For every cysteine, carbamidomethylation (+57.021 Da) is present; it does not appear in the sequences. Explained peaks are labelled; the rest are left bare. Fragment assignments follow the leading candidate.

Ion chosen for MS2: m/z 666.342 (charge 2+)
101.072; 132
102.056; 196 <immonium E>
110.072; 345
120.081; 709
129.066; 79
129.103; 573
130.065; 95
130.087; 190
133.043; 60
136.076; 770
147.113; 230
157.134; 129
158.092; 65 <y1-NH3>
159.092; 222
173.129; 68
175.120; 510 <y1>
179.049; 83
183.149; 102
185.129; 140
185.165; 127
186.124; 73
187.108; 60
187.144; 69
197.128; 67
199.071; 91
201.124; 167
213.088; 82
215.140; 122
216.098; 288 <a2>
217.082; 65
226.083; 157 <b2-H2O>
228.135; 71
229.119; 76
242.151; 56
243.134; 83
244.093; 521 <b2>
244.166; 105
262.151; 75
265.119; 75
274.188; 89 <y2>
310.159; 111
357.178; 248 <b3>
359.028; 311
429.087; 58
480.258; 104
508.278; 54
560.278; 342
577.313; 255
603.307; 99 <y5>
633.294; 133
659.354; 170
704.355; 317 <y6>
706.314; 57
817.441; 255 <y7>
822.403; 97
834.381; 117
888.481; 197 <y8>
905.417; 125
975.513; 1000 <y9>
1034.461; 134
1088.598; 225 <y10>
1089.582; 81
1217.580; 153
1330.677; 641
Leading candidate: NEISALTAEEVR
Confidence: 0.99
Calculated monoisotopic mass: 1330.6729 Da | Share of listed intensity explained: 33% | Protein match: DUF4200 domain-containing protein (Tb11.01.6840, Q381R6) | Measured neutral mass: 1330.669 Da

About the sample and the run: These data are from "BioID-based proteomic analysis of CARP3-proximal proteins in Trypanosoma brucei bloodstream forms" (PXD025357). The specimen is from Trypanosoma brucei. Experimental condition: material: cells; time: bloodstream form. Protease: trypsin. The peptides were measured on Q Exactive. Processing: isotope clusters collapsed and converted to charge 1; other peaks left as measured.